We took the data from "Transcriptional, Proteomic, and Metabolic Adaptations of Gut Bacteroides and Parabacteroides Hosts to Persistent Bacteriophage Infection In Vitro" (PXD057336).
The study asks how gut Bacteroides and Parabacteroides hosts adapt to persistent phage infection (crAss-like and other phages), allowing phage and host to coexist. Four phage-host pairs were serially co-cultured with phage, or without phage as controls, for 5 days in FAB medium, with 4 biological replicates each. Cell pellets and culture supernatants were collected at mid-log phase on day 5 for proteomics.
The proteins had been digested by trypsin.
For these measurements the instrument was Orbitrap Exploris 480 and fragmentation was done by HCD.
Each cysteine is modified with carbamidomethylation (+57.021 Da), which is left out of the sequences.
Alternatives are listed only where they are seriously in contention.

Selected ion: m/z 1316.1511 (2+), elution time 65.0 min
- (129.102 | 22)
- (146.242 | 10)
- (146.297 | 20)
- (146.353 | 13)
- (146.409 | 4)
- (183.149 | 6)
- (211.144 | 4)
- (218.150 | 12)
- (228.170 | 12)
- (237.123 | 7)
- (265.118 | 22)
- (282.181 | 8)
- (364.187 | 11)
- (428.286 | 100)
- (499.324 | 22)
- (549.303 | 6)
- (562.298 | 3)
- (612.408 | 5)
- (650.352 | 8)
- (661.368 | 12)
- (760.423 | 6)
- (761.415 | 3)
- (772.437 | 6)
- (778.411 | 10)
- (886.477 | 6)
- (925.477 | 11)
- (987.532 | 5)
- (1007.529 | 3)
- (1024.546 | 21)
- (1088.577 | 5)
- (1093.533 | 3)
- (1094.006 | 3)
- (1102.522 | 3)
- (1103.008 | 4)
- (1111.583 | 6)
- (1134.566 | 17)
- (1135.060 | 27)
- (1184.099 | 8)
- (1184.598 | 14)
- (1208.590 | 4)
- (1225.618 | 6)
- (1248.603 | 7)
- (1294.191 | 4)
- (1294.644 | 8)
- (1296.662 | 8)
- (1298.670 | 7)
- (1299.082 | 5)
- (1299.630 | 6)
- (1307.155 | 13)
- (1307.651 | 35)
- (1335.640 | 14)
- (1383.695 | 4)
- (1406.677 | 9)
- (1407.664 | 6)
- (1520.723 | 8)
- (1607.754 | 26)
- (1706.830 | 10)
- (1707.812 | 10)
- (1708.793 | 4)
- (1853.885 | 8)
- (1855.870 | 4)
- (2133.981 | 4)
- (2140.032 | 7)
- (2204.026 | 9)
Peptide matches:
* TYVKGTQFVSNASCTTNCLAPIAK (confidence 0.99)
PTMs: only the fixed ones | Elemental formula: C113H183N31O37S2 | Calculated monoisotopic mass: 2630.2833 Da | Share of listed intensity explained: 81% | Cleavages seen: 20 of 23 | Measured neutral mass: 2630.288 Da
Assignments: [(428.29, "y4"), (1307.65, "precursor-NH3²⁺"), (1135.06, "y21²⁺+i"), (1607.75, "y15"), (129.10, "y1-H2O"), (499.32, "y5"), (265.12, "b2"), (1024.55, "b9"), (1134.57, "y21²⁺"), (1184.60, "y22²⁺+i"), (1335.64, "y12"), (1307.16, "precursor-H2O²⁺"), (218.15, "y2"), (228.17, "internal VK"), (364.19, "b3"), (925.48, "b8"), (778.41, "b7"), (1706.83, "y16"), (2204.03, "b20"), (1406.68, "y13"), (1184.10, "y22²⁺"), (1853.89, "y17"), (1296.66, "b12"), (282.18, "internal LAP"), (1520.72, "y14"), (650.35, "b6"), (237.12, "a2"), (2140.03, "y20"), (1248.60, "y11"), (772.44, "y7"), (1225.62, "b11"), (183.15, "internal PI-CO"), (1111.58, "b10"), (549.30, "b5"), (886.48, "y8"), (987.53, "y9"), (1088.58, "y10"), (612.41, "y6"), (211.14, "internal PI"), (1383.70, "b13"), (1208.59, "b11-NH3"), (1102.52, "b20²⁺"), (1094.01, "b20-NH3²⁺"), (1007.53, "b9-NH3")]